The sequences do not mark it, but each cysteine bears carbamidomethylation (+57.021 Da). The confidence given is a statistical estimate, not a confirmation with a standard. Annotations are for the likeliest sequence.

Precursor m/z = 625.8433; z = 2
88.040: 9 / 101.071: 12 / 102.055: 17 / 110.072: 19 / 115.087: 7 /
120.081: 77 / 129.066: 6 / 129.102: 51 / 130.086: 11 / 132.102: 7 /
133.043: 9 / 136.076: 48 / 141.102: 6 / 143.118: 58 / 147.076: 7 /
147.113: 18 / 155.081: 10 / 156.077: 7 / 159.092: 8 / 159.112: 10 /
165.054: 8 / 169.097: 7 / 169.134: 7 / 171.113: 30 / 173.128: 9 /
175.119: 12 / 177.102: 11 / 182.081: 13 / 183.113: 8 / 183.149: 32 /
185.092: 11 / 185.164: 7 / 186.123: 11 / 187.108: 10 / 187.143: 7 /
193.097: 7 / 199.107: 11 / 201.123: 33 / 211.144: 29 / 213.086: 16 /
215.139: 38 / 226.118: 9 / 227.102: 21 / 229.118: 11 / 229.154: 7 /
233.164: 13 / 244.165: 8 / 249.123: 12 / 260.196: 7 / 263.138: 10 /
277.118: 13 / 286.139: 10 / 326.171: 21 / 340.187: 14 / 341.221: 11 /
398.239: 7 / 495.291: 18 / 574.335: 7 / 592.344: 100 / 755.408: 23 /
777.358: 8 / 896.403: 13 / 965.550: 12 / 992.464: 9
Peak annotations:
y1: 147.113
y2: 244.165
y3: 341.221
y4: 398.239
y5: 495.291
y6: 592.344
y7: 755.408
y9: 965.550
b2: 171.113
b3: 286.139
y1-18: 129.102
y1-17: 130.086
a2: 143.118
internal-DPL: 326.171
imm. D: 88.040
imm. Y: 136.076
ID: AVDPLYPPGPPK
Conf.: very high
Theoretical neutral mass: 1249.6707 Da
Error: +1.1 ppm
Explained intensity: 40%
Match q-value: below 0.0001
Protein: Titin isoform X1 (ttn.1, A0AC58GHJ4)
Residues: 11682-11693
Observed mass: 1249.672 Da

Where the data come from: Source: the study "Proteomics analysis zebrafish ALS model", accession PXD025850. Sample from Danio rerio. Recorded for this sample: material: whole larvae; time: 6 days post fertilization. Protease used: trypsin. The experiment used Q Exactive as its mass spectrometer.